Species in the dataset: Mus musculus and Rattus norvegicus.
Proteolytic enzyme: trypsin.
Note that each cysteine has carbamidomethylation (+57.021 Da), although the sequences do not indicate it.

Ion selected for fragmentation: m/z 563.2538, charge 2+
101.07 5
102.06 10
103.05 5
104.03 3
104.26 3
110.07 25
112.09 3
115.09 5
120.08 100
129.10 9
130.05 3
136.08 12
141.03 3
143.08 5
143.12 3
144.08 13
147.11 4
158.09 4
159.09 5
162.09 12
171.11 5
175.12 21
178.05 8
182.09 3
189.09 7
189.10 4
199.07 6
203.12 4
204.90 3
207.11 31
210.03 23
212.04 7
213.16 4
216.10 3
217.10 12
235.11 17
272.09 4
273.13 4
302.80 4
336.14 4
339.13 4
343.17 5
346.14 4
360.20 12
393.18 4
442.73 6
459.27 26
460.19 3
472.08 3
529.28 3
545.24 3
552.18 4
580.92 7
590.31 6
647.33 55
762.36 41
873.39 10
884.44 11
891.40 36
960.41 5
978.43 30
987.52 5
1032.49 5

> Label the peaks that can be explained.
120.08 is imm F | 647.33 is y6 | 762.36 is y7 | 891.40 is y8 | 207.11 is a2 | 978.43 is y9 | 459.27 is y4 | 175.12 is y1 | 235.11 is b2 | 360.20 is y3 | 217.10 is b2-H2O | 873.39 is y8-H2O | 102.06 is imm E | 590.31 is y5 | 343.17 is y3-NH3 | 960.41 is y9-H2O | 346.14 is b3-H2O | 158.09 is y1-NH3 | 112.09 is imm R-NH3

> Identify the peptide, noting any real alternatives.
1) FSEDGMVNAR (prob. 99%)